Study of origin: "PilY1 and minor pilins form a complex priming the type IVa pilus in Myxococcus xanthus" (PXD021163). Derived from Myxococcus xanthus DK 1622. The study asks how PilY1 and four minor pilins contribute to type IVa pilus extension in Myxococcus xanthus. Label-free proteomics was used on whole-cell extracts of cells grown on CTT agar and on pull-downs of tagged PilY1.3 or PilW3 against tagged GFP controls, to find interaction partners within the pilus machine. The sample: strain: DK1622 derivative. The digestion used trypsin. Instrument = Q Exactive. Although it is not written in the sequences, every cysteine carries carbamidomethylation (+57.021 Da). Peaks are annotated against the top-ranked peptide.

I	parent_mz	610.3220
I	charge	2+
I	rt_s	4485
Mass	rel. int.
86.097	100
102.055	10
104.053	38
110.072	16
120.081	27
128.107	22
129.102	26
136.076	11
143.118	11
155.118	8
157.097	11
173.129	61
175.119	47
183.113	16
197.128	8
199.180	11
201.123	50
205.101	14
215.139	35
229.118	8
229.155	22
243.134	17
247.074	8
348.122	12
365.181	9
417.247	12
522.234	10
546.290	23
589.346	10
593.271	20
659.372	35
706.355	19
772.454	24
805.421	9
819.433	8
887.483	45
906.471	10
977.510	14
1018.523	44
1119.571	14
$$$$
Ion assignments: y1+ +R = 175.12, y4+ +TMD = 522.23, y5+ +A = 593.27, y6+ +L = 706.36, y7+ +L = 819.43, y8+ +S = 906.47, y9+ +A = 977.51, b2+ +EL = 243.13, a1+ = 102.06, a2+ = 215.14, int TMD = 348.12, imm. L/I = 86.10, imm. M = 104.05
Likeliest peptide: ELASLLATMDR - confident, 98%
Mods: none
Theoretical neutral mass: 1218.6278 Da
Precursor mass error: +1.3 ppm
Share of listed intensity explained: 38%
Precursor neutral mass: 1218.629 Da
Residues the ladder does not order: E1-L2, T8-D10
Looks chimeric with: VTMDLLELER [z=2] - b2+ = 201.12, y3+ = 417.25, y4+ = 546.29, y5+ = 659.37, y6+ = 772.45, y7+ = 887.48, y8+ = 1018.52, y9+ = 1119.57